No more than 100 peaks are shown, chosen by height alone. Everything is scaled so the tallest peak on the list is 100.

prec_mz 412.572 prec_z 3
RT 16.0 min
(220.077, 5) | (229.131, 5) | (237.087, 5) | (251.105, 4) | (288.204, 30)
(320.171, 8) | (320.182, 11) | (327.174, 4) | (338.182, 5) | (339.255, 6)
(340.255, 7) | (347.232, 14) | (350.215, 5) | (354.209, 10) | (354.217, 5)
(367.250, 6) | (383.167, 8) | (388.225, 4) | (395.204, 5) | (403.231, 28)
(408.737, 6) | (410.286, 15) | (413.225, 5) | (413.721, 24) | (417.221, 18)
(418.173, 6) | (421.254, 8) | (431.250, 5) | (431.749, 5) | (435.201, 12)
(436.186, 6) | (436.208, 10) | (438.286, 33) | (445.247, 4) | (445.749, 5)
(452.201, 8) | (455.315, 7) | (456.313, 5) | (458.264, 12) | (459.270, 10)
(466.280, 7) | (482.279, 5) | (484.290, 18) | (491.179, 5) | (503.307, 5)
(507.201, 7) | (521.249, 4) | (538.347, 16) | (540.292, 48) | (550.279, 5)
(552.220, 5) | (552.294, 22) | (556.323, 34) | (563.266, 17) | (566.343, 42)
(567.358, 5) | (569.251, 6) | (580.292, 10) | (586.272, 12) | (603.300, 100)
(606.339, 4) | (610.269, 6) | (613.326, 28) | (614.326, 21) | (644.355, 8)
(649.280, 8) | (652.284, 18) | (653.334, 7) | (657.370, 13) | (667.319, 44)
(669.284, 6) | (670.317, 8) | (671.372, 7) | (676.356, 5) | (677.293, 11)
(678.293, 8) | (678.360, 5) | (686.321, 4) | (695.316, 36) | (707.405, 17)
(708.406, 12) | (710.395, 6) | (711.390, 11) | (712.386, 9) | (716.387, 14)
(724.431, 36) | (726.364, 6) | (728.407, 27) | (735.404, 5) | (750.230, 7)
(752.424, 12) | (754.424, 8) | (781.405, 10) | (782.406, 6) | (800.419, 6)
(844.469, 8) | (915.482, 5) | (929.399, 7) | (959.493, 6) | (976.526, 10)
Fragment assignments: 347.23 (y3) | 484.29 (y4) | 367.25 (b3) | 438.29 (b4) | 566.34 (b5) | 752.42 (b6) | 445.25 (b7^2+) | 976.53 (b8) | 466.28 (y4-18) | 653.33 (y5-17) | 327.17 (y5-17^2+) | 781.41 (y6-17) | 350.22 (b3-17) | 421.25 (b4-17) | 735.40 (b6-17) | 959.49 (b8-17) | 339.26 (a3) | 538.35 (a5) | 724.43 (a6) | 445.75 (b7^2+ isotope) | 782.41 (y6-17 isotope)
Ranked matches: {"RPIAQWHSLK": "very strong"}
Formula: C57H90N18O13
Calculated mass: 1234.6935 Da
Matched intensity: 21%
Bonds covered: 6 of 9
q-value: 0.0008
Measured neutral mass: 1234.694 Da

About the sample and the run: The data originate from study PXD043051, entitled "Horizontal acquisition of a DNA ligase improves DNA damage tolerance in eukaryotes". Source organism: Adineta vaga. Cleavage enzyme: trypsin. Instrument for these spectra: timsTOF Pro.